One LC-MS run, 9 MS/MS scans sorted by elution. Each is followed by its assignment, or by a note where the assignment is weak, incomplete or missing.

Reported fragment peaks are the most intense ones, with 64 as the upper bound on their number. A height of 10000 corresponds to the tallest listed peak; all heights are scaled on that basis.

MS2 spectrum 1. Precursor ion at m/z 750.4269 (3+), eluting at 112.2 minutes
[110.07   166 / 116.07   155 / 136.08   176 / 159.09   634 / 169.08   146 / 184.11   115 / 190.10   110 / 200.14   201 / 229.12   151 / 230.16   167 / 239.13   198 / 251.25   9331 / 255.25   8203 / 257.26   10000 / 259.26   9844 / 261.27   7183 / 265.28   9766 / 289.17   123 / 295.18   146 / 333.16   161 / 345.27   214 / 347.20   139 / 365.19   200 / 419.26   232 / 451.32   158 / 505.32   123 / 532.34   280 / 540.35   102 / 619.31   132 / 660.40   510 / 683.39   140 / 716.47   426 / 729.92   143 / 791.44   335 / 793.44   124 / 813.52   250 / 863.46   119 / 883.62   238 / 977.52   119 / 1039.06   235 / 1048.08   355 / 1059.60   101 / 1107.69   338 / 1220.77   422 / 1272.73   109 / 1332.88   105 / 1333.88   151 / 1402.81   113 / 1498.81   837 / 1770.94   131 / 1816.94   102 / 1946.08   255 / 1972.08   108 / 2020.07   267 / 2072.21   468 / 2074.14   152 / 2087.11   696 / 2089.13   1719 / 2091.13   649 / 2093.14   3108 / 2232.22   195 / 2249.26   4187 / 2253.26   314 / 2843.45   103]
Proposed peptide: (tmtpro)-NLQMWEEMK(tmtpro)K(tmtpro), strong
Monoisotopic mass: 2248.2530 Da
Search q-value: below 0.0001
Neutral mass: 2248.259 Da
Fragment annotation: imm(W) 159.09 | b1+ 419.26 | y1+ 451.32 | b2+ 532.34 | b3+ 660.40 | y6++ 729.92 | b4+ 791.44 | y2+ 883.62 | b5+ 977.52 | y5+ 1272.73 | parent+ 2249.26

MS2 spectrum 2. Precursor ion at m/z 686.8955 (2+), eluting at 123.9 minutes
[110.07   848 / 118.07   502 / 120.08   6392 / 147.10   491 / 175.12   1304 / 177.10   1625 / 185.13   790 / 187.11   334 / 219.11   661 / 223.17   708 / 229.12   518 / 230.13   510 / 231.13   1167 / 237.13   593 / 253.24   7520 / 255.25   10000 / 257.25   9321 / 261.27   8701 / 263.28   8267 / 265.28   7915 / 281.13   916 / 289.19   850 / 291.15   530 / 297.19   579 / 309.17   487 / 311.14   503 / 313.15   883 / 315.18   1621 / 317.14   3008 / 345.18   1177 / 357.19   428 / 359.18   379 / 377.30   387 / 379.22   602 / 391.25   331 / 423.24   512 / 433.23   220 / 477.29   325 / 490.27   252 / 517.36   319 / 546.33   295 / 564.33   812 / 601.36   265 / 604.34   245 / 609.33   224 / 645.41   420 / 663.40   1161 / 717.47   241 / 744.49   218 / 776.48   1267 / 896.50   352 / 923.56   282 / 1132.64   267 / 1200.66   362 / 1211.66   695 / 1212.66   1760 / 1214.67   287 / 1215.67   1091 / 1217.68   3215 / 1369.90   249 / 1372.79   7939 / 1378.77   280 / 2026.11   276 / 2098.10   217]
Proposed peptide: (tmtpro)-TASVLFAGFR, strong
Monoisotopic mass: 1371.7835 Da
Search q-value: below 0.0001
Neutral mass: 1371.776 Da
Fragment annotation: imm(F) 120.08 | y1+ 175.12 | b2+ 477.29 | b3+ 564.33 | b4+ 663.40 | b5+ 776.48 | y8+ 896.50 | b6+ 923.56 | parent+ 1372.79

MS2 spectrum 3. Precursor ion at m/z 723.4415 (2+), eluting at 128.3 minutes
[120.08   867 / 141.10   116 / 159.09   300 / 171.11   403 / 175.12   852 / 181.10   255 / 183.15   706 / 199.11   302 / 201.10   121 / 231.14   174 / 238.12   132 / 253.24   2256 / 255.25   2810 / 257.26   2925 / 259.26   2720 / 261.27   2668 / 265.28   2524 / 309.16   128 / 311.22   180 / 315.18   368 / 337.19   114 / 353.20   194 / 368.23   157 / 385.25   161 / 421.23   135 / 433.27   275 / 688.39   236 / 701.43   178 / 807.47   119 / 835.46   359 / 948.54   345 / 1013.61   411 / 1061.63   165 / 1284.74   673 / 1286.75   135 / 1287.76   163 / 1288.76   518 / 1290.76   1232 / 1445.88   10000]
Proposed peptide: (tmtpro)-GAPTGFILPIR, strong
Monoisotopic mass: 1444.8727 Da
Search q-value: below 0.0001
Neutral mass: 1444.868 Da
Fragment annotation: imm(F) 120.08 | y1+ 175.12 | y3-NH3+ 368.23 | y3+ 385.25 | b2+ 433.27 | b5+ 688.39 | a6+ 807.47 | b6+ 835.46 | b7+ 948.54 | y9+ 1013.61 | b8+ 1061.63 | parent+ 1445.88

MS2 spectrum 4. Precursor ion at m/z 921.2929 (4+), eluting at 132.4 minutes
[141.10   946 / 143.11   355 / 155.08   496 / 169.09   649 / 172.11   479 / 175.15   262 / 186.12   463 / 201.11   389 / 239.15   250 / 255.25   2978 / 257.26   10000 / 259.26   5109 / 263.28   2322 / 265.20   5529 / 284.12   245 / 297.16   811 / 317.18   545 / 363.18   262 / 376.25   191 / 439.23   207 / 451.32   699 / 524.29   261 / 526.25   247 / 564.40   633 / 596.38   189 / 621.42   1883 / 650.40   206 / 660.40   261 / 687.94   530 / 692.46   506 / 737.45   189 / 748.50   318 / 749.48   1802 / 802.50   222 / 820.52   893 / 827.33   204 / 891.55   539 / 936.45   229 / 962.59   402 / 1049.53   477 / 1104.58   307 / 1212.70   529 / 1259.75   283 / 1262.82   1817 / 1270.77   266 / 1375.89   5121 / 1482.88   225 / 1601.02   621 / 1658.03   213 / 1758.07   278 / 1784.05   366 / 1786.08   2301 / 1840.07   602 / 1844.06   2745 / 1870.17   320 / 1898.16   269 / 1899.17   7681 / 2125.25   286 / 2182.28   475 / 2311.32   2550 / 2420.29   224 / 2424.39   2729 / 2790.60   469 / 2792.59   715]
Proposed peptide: (tmtpro)-AGQVGLK(tmtpro)LPQGQLPEGELPAQAAAGAGIK(tmtpro), very strong
Monoisotopic mass: 3681.1399 Da
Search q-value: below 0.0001
Neutral mass: 3681.142 Da
Fragment annotation: internal-PEG 284.12 | b1+ 376.25 | y1+ 451.32 | internal-PEGEL 526.25 | y2+ 564.40 | y3+ 621.42 | b4+ 660.40 | y4+ 692.46 | y5+ 749.48 | y6+ 820.52 | y7+ 891.55 | y8+ 962.59 | b18++ 1212.70 | b7+ 1262.82 | b8+ 1375.89 | b10+ 1601.02 | b11+ 1658.03 | b12+ 1786.08 | b13+ 1899.17 | b15+ 2125.25 | b16+ 2182.28 | b17+ 2311.32 | b18+ 2424.39

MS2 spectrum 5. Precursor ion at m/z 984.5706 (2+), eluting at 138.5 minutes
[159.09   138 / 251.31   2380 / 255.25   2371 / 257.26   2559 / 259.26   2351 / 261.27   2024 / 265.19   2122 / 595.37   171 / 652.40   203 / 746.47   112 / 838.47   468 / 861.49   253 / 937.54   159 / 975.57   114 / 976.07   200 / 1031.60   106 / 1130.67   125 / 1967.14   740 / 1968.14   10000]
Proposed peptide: (tmtpro)-SIQLDGLVWGGSK(tmtpro), strong
Monoisotopic mass: 1967.1337 Da
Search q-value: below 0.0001
Neutral mass: 1967.127 Da
Fragment annotation: imm(W) 159.09 | y3+ 595.37 | y4+ 652.40 | b4+ 746.47 | y5+ 838.47 | b5+ 861.49 | y6+ 937.54 | parent-H2O++ 975.57 | parent-NH3++ 976.07 | b7+ 1031.60 | b8+ 1130.67 | parent+ 1968.14

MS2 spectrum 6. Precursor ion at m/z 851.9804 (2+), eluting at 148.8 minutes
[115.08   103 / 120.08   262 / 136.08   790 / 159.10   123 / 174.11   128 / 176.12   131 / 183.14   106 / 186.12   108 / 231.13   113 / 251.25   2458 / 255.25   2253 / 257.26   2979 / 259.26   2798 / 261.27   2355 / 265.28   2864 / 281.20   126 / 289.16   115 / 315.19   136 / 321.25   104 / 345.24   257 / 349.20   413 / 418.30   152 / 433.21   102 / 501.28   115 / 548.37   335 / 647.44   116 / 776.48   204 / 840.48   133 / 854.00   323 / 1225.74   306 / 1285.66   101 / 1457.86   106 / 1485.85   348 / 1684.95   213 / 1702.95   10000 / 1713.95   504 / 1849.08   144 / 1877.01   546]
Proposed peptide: (tmtpro)-LTSYAMTIPFVR, weak
Neutral mass: 1701.946 Da
Fragment annotation: imm(F) 120.08 | imm(Y) 136.08 | b1+ 418.30 | y4-NH3+ 501.28 | b5+ 840.48 | y11+ 1285.66 | parent+ 1702.95

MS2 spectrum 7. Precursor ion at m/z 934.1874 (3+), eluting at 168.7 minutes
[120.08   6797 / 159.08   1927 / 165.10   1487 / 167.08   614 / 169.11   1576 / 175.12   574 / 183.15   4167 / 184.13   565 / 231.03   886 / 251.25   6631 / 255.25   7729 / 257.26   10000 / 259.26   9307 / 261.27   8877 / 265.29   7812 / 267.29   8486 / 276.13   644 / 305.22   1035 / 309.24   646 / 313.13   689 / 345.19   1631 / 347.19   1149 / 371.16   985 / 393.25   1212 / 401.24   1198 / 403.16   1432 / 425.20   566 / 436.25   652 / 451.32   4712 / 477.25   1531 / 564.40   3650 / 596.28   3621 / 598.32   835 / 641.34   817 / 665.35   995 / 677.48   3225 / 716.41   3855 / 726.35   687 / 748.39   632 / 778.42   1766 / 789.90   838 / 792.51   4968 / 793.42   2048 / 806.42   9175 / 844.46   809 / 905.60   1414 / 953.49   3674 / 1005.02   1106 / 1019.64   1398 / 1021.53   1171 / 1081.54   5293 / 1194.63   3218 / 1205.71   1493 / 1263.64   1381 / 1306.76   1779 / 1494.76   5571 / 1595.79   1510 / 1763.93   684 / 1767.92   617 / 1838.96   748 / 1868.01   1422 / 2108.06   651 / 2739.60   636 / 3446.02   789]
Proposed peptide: (tmtpro)-MC(cam)PIFQISNVTGENLDLLK(tmtpro), strong
Monoisotopic mass: 2799.5160 Da
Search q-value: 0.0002
Neutral mass: 2799.540 Da
Fragment annotation: imm(F) 120.08 | whole tag 305.22 | b1+ 436.25 | y1+ 451.32 | y2+ 564.40 | b2+ 596.28 | y3+ 677.48 | a4+ 778.42 | y4+ 792.51 | b4+ 806.42 | y5+ 905.60 | b5+ 953.49 | y6+ 1019.64 | b6+ 1081.54 | b7+ 1194.63 | y8+ 1205.71 | b8-H2O+ 1263.64 | y9+ 1306.76 | b10+ 1494.76
Probably mixed in: (tmtpro)-LSC(cam)QPMLSLDDFQLQPPVTFR [z=3] - b3+ 665.35 | y6+ 716.41 | b4+ 793.42 | y7+ 844.46

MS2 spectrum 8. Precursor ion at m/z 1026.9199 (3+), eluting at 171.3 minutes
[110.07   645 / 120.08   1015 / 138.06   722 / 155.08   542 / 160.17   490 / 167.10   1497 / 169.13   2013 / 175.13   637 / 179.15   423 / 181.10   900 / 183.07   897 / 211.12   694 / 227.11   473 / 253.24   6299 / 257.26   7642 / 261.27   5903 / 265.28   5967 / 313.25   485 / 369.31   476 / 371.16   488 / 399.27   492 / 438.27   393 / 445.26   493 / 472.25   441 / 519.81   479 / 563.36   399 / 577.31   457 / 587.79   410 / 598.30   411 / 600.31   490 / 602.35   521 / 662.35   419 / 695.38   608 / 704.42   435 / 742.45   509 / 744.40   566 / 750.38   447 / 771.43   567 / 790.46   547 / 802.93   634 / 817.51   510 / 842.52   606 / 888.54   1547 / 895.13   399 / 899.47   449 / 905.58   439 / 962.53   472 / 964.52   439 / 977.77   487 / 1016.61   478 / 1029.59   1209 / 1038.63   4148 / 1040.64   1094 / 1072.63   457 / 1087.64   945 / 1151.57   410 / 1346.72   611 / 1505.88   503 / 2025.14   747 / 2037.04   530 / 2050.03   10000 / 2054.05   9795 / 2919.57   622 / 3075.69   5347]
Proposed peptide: (tmtpro)-VTAQLAQADSSQVPNLIPVLMFK(tmtpro), strong
Monoisotopic mass: 3077.7444 Da
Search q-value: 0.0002
Neutral mass: 3077.738 Da
Fragment annotation: imm(F) 120.08 | y6++ 519.81 | b4+ 704.42 | b5+ 817.51 | y4+ 842.52 | b6+ 888.54 | b7+ 1016.61 | y6+ 1038.63 | b8+ 1087.64

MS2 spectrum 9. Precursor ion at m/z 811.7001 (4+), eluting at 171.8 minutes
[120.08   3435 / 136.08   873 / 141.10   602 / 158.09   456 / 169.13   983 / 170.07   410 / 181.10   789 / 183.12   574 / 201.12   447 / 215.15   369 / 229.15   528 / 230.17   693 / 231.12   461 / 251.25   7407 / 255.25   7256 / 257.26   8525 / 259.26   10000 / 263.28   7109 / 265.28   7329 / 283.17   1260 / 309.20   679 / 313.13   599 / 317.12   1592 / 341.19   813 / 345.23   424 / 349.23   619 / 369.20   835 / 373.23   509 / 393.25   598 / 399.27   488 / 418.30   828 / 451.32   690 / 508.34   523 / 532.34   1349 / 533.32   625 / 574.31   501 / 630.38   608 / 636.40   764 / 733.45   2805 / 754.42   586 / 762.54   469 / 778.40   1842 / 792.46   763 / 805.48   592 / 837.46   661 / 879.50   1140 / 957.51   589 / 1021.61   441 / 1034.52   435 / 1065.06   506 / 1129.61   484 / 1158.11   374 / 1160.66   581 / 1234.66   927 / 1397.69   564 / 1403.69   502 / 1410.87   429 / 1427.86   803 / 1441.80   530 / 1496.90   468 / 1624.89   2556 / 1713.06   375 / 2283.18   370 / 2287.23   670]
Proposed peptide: (tmtpro)-IDMNLTDLLGELQRDPWPVPQGK(tmtpro), strong
Monoisotopic mass: 3242.7619 Da
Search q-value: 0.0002
Neutral mass: 3242.771 Da
Fragment annotation: b1+ 418.30 | y1+ 451.32 | y2+ 508.34 | b2+ 533.32 | y3+ 636.40 | y4+ 733.45 | b4+ 778.40 | b16++ 1065.06 | b17++ 1158.11

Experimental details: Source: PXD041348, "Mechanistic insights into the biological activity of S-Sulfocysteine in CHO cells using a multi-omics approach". Sample organism: Cricetulus griseus. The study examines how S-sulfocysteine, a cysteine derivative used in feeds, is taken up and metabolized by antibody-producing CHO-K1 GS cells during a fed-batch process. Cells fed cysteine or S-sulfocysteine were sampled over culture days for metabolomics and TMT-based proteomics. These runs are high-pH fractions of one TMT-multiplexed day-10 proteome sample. Cell pellets lysed in RIPA, reduced/alkylated, on-bead trypsin digestion (KingFisher), TMTpro 16plex labeling, mixed, high-pH reversed-phase fractionation; nanoLC on Aurora C18 column with timsTOF Pro in DDA-PASEF positive mode. The protein sample was treated with trypsin for digestion. The instrument used was timsTOF Pro.